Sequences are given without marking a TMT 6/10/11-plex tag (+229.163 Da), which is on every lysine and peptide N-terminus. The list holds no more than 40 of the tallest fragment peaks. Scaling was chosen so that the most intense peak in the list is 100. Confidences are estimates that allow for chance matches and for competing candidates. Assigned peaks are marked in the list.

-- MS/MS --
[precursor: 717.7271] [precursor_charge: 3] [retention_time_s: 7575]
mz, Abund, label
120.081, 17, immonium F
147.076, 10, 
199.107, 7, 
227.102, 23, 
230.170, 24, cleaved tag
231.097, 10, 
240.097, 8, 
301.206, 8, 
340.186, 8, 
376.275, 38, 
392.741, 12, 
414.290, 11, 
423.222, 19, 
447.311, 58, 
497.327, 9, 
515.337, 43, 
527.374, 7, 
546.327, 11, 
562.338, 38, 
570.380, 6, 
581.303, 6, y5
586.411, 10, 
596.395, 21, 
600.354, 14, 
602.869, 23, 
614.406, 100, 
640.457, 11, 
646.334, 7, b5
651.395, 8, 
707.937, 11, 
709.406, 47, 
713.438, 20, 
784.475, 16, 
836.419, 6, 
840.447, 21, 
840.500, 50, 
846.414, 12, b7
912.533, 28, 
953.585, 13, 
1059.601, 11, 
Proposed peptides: {"GSNSAAELSGLQLLSATFR": 0.60}

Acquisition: The sample was sourced from Drosophila melanogaster. Conditions of this sample: run type: fraction series; strain: w1118; material: thorax (skeletal muscle), male; mixed conditions: age 1 week and 8 weeks; fraction: 2. The digest was prepared with trypsin. Peptides were fragmented with HCD and the spectra were recorded on Orbitrap Fusion.